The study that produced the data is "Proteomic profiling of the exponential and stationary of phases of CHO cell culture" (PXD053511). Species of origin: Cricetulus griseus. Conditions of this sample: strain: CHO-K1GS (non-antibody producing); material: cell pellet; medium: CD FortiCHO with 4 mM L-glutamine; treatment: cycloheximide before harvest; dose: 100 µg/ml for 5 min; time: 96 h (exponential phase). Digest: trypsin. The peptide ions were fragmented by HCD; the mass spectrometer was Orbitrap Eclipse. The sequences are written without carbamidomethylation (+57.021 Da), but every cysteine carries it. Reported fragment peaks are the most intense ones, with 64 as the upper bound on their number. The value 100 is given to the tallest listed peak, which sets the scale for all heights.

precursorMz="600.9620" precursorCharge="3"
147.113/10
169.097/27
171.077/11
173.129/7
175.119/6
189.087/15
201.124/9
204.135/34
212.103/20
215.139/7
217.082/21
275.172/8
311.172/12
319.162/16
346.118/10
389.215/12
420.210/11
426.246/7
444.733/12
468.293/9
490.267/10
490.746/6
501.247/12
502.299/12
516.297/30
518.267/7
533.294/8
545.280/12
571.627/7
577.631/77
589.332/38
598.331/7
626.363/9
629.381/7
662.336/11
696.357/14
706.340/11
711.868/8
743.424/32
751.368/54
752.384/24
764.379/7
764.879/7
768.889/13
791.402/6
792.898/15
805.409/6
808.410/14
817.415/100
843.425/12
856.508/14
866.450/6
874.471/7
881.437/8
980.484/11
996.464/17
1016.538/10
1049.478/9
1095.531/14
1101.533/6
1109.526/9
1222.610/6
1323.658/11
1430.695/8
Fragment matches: 589.332 y6; 204.135 y2; 217.082 b2; 996.464 y9; 792.898 y14^2; 189.087 a2; 1095.531 y10; 502.299 y5; 389.215 y4; 706.340 b6; 147.113 y1; 490.267 internal-FDKV; 1049.478 b9; 881.437 y8; 275.172 y3; 805.409 b7
Suggested sequence: TDFDKVVDEYSLNAGK, firm
Calculated monoisotopic mass: 1799.8578 Da
Precursor mass error: +3.6 ppm
Cleavages seen: 11 of 15
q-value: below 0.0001
Precursor neutral mass: 1799.864 Da
Order taken from the database: T1-D2, F3-V6